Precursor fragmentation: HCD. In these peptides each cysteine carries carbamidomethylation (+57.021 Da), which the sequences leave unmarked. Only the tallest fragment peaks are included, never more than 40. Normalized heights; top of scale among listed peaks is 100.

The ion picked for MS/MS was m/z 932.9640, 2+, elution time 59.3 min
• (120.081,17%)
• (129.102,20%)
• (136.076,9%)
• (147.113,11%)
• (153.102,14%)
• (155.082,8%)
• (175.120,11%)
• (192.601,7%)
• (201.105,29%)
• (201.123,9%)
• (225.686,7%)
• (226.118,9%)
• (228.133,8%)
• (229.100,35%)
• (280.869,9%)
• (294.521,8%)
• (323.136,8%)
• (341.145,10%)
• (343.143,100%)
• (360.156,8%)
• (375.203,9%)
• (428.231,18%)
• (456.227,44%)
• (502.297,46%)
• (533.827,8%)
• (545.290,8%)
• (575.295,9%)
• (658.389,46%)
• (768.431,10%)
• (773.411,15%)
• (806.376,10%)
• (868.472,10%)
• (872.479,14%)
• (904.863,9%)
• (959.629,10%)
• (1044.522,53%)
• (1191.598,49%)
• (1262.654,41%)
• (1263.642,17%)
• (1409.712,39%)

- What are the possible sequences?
  PMNLFAFGDVDGVGINAK (99%)

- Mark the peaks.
  147.113 = y1+, 502.297 = y5+, 658.389 = y7+, 773.411 = y8+, 872.479 = y9+, 1044.522 = y11+, 1191.598 = y12+, 1409.712 = y14+, 229.100 = b2+, 343.143 = b3+, 456.227 = b4+, 129.102 = y1-H2O+, 201.123 = y2-NH3+, 428.231 = y9-NH3++, 201.105 = a2+, 228.133 = internal NL, 375.203 = internal NLF, 120.081 = imm. F

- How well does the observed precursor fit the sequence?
  The m/z should be 932.9667 in theory, so the error is -2.9 ppm.